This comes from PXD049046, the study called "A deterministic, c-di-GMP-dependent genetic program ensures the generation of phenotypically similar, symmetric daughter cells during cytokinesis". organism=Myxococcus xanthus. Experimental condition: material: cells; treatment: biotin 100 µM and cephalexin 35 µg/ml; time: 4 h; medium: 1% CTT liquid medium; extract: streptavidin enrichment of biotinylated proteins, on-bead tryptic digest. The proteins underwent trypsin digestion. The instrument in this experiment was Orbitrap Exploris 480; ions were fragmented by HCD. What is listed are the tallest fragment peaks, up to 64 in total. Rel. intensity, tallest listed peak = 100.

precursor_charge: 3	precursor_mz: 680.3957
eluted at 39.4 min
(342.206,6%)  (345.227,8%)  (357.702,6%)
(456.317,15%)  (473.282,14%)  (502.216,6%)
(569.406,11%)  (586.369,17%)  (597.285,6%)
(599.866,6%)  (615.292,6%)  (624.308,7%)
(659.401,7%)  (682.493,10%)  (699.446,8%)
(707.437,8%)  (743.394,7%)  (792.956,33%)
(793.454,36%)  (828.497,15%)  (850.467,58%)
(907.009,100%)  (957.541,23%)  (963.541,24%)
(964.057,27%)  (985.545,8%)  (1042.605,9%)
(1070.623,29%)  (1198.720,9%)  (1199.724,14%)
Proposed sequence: ILIDGDTLKLEEILQVAR
Estimated probability: 99%
Lower-ranked matches: none found
Modified residues: none
Precursor error: -1.0 ppm
Cleavages seen: 10 of 17
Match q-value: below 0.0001
From protein: Histidine ammonia-lyase (hutH, Q1D6R1)
Species: Myxococcus xanthus
Peak identities: 345.23 y_3, 473.28 y_4, 586.37 y_5, 828.50 y_7, 957.54 y_8, 1070.62 y_9, 1198.72 y_10, 599.87 y_10²⁺, 792.96 y_14²⁺, 850.47 y_15²⁺, 907.01 y_16²⁺, 342.21 int LID, 456.32 int TLKL, 793.45 y_14²⁺ isotope